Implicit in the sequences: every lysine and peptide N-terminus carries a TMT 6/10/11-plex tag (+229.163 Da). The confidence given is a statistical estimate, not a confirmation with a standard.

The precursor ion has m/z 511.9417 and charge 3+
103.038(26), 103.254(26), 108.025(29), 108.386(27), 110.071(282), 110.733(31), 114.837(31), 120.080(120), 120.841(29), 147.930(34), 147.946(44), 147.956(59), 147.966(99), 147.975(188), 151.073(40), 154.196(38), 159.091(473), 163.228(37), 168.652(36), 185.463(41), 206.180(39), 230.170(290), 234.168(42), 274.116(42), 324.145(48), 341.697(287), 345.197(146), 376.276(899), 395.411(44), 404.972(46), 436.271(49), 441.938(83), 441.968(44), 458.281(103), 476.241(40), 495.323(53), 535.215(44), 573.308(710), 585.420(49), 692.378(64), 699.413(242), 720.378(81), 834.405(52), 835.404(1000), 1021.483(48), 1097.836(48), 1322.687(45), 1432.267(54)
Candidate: DLDFDWHK
Chance of being right: 99%
Formula: C66[13C]8H106N14[15N]2O19; Precursor error: +0.2 ppm; Bond coverage: 7 of 7; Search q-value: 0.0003; Protein match: Dystonin (DST, A0A8C0N4J9); Residues: 1445-1452; Protein's organism: Canis lupus; Stretches of unproven order: none
Fragment ions:
b5	835.404
y1	376.276
b3	573.308
imm W	159.091
intact tag	230.170
y3-NH3++	341.697
imm H	110.071
y3	699.413
b1	345.197
imm F	120.080
b2	458.281
b4	720.378
a4	692.378
y2-H2O	495.323
int. WH	324.145
b6	1021.483

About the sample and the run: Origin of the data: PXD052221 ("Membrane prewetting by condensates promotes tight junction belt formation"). Species: Canis lupus familiaris. Sample details: strain: MDCK-II. Proteolysis was carried out with trypsin. Instrument of acquisition: Orbitrap Fusion Lumos.